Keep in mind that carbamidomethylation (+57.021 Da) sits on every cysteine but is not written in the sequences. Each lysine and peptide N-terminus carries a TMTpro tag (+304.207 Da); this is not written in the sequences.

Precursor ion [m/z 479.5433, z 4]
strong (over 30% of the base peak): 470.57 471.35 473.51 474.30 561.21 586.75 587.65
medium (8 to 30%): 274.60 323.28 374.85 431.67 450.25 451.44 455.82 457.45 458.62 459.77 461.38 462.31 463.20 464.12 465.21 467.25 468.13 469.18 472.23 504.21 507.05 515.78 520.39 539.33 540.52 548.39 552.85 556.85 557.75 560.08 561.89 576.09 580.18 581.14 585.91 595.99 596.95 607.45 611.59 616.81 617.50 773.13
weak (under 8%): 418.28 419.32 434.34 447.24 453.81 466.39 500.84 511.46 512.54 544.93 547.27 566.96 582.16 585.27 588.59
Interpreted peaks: 539.33 y5; 461.38 b1 +R; 616.81 b6²⁺; 773.13 b10²⁺
Peptide matches:
1. RKPNAGGSPAPVR (0.70)
Observed mass: 1914.144 Da

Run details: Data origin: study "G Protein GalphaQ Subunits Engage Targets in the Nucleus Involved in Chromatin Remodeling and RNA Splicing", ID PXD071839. This sample is of Homo sapiens origin. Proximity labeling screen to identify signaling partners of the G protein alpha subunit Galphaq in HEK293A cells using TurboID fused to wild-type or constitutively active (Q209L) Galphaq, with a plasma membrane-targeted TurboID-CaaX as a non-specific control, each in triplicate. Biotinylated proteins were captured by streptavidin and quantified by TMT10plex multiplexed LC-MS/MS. Sample details: strain: HEK293A; material: cells; extract: streptavidin pulldown of biotinylated proteins; multiplexed conditions: Galphaq(Q209L)-TurboID, Galphaq(wild type)-TurboID, TurboID-CaaX control. Proteolytic enzyme: trypsin. Acquisition: CID on Orbitrap Fusion. Low-resolution MS/MS; allow 0.5 m/z on fragment masses.